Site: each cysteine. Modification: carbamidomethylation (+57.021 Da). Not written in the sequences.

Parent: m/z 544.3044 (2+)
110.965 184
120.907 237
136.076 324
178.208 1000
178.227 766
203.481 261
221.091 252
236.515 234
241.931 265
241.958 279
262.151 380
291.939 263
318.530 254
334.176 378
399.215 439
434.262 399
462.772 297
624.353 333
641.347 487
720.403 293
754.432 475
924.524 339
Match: YGLLK(+114.04)HSR
Est. probability: 99%
Modifications: a diglycine remnant of ubiquitin on K5; Calculated monoisotopic mass: 1086.5934 Da; Error: +0.8 ppm; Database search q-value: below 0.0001; Protein match: Myb-binding protein 1A (MYBBP1A, Q9BQG0); Protein positions: 26-33; Protein's organism: Homo sapiens; Observed mass: 1086.594 Da; Order not shown by the fragments: K5-H6, S7-R8
Interpreted peaks: 136.076 immonium Y; 221.091 b2; 262.151 y2; 334.176 b3; 434.262 y6²⁺; 462.772 y7²⁺; 641.347 y4; 754.432 y5

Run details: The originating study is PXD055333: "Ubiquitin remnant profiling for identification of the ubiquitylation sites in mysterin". Source organism: Homo sapiens. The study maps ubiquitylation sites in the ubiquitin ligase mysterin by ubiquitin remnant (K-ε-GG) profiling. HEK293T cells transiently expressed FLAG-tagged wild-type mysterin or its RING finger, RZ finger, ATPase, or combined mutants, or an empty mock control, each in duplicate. Conditions of this sample: strain: HEK293T; material: cells; genotype: mysterin ATPase mutant (K2426A/K2775A) overexpression; extract: K-ε-GG ubiquitin remnant peptide enrichment. For digestion, trypsin was used. Mass spectrometer: Orbitrap Fusion Lumos. Fragmentation method: HCD.